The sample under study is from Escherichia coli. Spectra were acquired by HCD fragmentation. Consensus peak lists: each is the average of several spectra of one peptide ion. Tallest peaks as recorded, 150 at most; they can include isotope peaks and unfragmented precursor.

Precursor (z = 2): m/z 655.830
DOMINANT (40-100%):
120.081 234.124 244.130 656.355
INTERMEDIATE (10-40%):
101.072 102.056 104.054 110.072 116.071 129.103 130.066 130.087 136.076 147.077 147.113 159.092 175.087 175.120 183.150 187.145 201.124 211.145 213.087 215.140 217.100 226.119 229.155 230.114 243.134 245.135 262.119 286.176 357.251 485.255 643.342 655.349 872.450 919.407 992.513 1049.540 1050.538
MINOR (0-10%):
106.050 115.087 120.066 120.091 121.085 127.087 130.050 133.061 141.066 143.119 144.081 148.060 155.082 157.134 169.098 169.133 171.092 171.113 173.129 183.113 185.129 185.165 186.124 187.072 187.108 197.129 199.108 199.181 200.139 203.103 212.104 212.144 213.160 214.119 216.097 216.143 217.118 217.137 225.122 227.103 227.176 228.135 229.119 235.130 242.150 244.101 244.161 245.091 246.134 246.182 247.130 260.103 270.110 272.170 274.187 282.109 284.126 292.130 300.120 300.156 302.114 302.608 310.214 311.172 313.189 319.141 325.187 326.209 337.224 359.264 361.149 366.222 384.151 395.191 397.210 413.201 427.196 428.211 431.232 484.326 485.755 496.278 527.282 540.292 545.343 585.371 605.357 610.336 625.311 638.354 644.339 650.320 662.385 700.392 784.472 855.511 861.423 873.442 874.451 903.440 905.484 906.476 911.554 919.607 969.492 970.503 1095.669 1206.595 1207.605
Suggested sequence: NFGSGWT[+15.9949]WLVK (confident)
PTMs: oxidation on T7 | Monoisotopic mass: 1309.6455 Da | Source protein: Superoxide dismutase [Fe] (sodB, P0AGD3) | Location: 118-128
Annotated peaks:
  120.081 F immonium
  121.085 F immonium isotope
  129.103 y(1)-H2O+
  130.087 y(1)-NH3+
  147.113 y(1)+
  159.092 W immonium
  229.155 y(2)-NH3+
  234.124 a(2)+
  235.130 a(2)+ isotope
  245.091 b(2)-NH3+
  246.182 y(2)+
  262.119 b(2)+
  292.130 internal-FGS
  302.114 b(3)-NH3+
  319.141 b(3)+
  359.264 y(3)+
  361.149 internal-GWT[+15.9949]
  545.343 y(4)+
  662.385 y(5)+
  905.484 y(7)+
  906.476 y(7)+ isotope
  992.513 y(8)+
  1049.540 y(9)+
  1050.538 y(9)+ isotope